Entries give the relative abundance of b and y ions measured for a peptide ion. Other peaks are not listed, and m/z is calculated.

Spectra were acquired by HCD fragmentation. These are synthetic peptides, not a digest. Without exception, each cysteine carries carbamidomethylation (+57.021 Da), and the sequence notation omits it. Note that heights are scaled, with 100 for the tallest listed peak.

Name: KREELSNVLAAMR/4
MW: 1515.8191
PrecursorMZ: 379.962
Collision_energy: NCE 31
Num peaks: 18
175.119 59 y(1)
224.620 4 y(4)++
285.203 1 b(2)
306.159 16 y(2)
330.697 8 y(6)++
377.197 20 y(3)
429.227 23 b(7)++
431.234 2 y(8)++
448.234 100 y(4)
478.762 31 b(8)++
535.304 5 b(9)++
543.289 2 b(4)
561.318 8 y(5)
656.373 3 b(5)
660.386 5 y(6)
743.405 4 b(6)
857.448 18 b(7)
956.516 1 b(8)

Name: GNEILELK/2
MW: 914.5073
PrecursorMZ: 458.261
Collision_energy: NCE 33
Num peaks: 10
147.113 53 y(1)
172.072 54 b(2)
260.197 83 y(2)
301.114 23 b(3)
308.207 2 y(5)++
389.239 25 y(3)
414.198 2 b(4)
502.324 100 y(4)
615.408 36 y(5)
744.450 27 y(6)

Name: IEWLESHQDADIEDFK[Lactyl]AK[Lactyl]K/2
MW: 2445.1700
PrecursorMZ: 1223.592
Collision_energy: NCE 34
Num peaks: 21
147.113 19 y(1)
243.134 51 b(2)
347.229 100 y(2)
418.266 92 y(3)
429.213 65 b(3)
542.297 13 b(4)
618.382 51 y(4)
765.451 49 y(5)
880.477 28 y(6)
895.431 15 b(7)
1009.520 20 y(7)
1023.489 28 b(8)
1102.529 14 y(17)++
1122.604 39 y(8)
1138.516 21 b(9)
1237.631 24 y(9)
1308.668 37 y(10)
1324.580 42 b(11)
1423.695 32 y(11)
1437.664 23 b(12)
1566.707 14 b(13)

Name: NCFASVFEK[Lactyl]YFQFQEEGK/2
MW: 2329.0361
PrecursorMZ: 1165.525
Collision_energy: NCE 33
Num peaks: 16
147.113 13 y(1)
204.134 44 y(2)
333.177 33 y(3)
462.219 45 y(4)
588.272 3 y(9)++
590.278 34 y(5)
737.346 100 y(6)
865.405 42 y(7)
1012.473 69 y(8)
1175.537 57 y(9)
1375.653 22 y(10)
1504.695 17 y(11)
1651.764 32 y(12)
1750.832 6 y(13)
1837.864 8 y(14)
1908.901 4 y(15)

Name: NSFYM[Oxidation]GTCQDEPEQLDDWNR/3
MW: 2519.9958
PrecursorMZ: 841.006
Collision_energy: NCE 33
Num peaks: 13
175.119 52 y(1)
202.082 13 b(2)
289.162 14 y(2)
349.151 32 b(3)
475.241 47 y(3)
586.770 30 y(9)++
590.268 41 y(4)
659.249 11 b(5)
705.295 49 y(5)
818.379 41 y(6)
946.438 42 y(7)
1075.480 26 y(8)
1172.533 100 y(9)

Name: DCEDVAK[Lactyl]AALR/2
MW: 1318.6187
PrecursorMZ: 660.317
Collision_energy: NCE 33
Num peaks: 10
175.119 24 y(1)
288.203 8 y(2)
359.240 13 y(3)
430.277 33 y(4)
458.267 2 y(8)++
630.393 39 y(5)
701.430 100 y(6)
800.499 38 y(7)
915.526 66 y(8)
1044.568 66 y(9)

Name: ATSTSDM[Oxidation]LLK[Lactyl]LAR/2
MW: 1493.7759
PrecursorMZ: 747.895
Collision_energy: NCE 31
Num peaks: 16
173.092 11 b(2)
175.119 65 y(1)
246.156 45 y(2)
260.124 1 b(3)
359.240 14 y(3)
559.356 25 y(4)
563.231 3 b(6)
618.337 1 y(10)++
661.853 100 y(11)++
672.440 16 y(5)
785.524 14 y(6)
932.560 3 y(7)
1047.587 15 y(8)
1134.619 13 y(9)
1136.550 1 b(10)
1235.666 1 y(10)

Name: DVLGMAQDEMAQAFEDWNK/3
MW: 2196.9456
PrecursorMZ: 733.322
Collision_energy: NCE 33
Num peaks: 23
147.113 13 y(1)
215.103 95 b(2)
261.156 47 y(2)
328.187 16 b(3)
385.208 36 b(4)
419.690 4 y(6)++
447.235 48 y(3)
516.249 16 b(5)
562.262 53 y(4)
587.286 12 b(6)
691.305 60 y(5)
715.344 5 b(7)
830.371 9 b(8)
838.373 94 y(6)
909.410 100 y(7)
959.414 30 b(9)
1037.469 30 y(8)
1090.454 11 b(10)
1108.506 44 y(9)
1161.491 4 b(11)
1239.546 20 y(10)
1368.589 8 y(11)
1483.616 14 y(12)

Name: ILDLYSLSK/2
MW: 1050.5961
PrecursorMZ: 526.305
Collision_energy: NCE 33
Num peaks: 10
147.113 23 y(1)
227.175 26 b(2)
234.145 17 y(2)
342.202 19 b(3)
347.229 15 y(3)
434.261 26 y(4)
597.324 17 y(5)
710.408 18 y(6)
825.435 100 y(7)
938.519 44 y(8)

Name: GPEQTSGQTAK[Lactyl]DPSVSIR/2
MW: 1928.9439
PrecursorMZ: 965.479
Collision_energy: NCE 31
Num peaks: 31
155.081 17 b(2)
175.119 13 y(1)
284.124 20 b(3)
288.203 3 y(2)
375.235 23 y(3)
412.183 9 b(4)
474.303 3 y(4)
513.230 11 b(5)
561.336 1 y(5)
573.312 1 y(10)++
600.262 2 b(6)
657.284 3 b(7)
658.388 100 y(6)
685.315 2 b(13)++
773.415 18 y(7)
785.342 4 b(8)
823.921 1 y(15)++
886.390 3 b(9)
888.442 1 y(16)++
936.969 1 y(17)++
973.531 12 y(8)
1044.568 16 y(9)
1145.616 22 y(10)
1272.570 8 b(12)
1273.675 5 y(11)
1330.696 15 y(12)
1417.728 14 y(13)
1518.776 9 y(14)
1555.724 1 b(15)
1646.834 1 y(15)
1755.840 1 b(17)